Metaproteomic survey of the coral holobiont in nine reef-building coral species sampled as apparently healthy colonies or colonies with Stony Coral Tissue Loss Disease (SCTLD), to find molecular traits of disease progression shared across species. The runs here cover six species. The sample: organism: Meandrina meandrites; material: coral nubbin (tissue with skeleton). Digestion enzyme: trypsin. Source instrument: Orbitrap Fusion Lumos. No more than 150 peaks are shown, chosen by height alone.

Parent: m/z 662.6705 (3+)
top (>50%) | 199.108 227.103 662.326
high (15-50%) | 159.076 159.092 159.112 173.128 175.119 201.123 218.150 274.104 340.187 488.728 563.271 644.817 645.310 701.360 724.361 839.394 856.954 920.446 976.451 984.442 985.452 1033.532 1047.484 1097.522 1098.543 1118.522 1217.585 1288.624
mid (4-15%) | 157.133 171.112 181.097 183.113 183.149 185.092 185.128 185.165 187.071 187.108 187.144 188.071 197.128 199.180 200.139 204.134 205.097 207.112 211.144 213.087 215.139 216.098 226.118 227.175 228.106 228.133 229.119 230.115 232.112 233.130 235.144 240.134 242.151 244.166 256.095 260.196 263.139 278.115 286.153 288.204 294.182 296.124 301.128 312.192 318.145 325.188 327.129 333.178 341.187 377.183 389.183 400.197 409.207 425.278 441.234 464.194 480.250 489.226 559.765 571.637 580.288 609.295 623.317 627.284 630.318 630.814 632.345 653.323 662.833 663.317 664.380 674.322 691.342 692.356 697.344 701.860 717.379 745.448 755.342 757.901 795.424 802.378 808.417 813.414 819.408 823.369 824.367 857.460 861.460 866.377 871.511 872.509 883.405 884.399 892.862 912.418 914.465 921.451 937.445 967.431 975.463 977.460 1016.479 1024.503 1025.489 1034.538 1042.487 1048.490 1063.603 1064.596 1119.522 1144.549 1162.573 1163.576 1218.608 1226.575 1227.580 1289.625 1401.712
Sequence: SADPTILAVAAHDTGEYVR - firm, 99%
PTMs: none
Calculated mass: 1984.9854 Da
Error: +2.1 ppm
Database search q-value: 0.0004
Precursor neutral mass: 1984.990 Da
Residues whose order the peaks leave open: S1-A2, P4-T5, G15-V18
Assigned peaks:
1118.522  y10
701.360  y13++
976.451  y8
1047.484  y9
644.817  y12++
839.394  y7
159.076  b2
175.119  y1
724.361  y6
1288.624  y12
856.954  y16++
1217.585  y11
274.104  b3
488.728  y8++
1048.490  y9 M+1
1401.712  y13
757.901  y14++
609.295  y11++
559.765  y10++
294.182  int. PTI-H2O
1119.522  y10 M+1
977.460  y8 M+1
701.860  y13++ M+1
1289.625  y12 M+1
914.465  y17++
312.192  int. PTI
256.095  b3-H2O
857.460  y16++ M+1
425.278  int. PTIL
242.151  int. AVA
623.317  y5
692.356  y13-H2O++
571.637  y16+++
489.226  y8++ M+1